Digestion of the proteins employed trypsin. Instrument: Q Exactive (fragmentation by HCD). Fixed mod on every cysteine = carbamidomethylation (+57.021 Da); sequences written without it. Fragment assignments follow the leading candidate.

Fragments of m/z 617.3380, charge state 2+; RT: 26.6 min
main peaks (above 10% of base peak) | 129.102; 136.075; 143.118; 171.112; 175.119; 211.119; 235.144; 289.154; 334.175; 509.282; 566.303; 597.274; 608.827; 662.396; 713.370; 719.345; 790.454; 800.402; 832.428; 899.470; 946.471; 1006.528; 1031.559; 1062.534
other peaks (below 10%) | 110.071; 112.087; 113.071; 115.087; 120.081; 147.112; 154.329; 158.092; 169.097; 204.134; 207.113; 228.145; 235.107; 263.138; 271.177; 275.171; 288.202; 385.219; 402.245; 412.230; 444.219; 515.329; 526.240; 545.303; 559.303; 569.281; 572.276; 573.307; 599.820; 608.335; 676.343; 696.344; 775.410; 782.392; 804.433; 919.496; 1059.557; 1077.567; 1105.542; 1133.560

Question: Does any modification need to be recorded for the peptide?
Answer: No, none.

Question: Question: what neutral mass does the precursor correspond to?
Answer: (m/z − 1.00728) × 2 = 1232.661 Da.

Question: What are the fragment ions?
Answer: 112.087 (R-17 immonium); 120.081 (F immonium); 158.092 (y1-17); 175.119 (y1); 211.119 (b2-17); 228.145 (b2); 271.177 (y2-17); 288.202 (y2); 385.219 (y3-17); 402.245 (y3); 444.219 (b4); 515.329 (y4); 572.276 (b5); 573.307 (y9-17^2); 608.335 (p-18^2); 608.827 (p-17^2); 662.396 (y5); 719.345 (b6); 790.454 (y6); 804.433 (a7); 832.428 (b7); 919.496 (y7); 946.471 (b8); 1006.528 (y8); 1031.559 (a9); 1059.557 (b9)

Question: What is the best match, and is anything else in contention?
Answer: ARSEQFINLR (0.99)
Probably co-isolated: VAYVSFGPHAGK (2+, m/z 616.82): 147.112 (y1); 171.112 (b2); 204.134 (y2); 275.171 (y3); 334.175 (b3); 412.230 (y4); 509.282 (y5); 566.303 (y6); 713.370 (y7); 800.402 (y8); 899.470 (y9); 1062.534 (y10)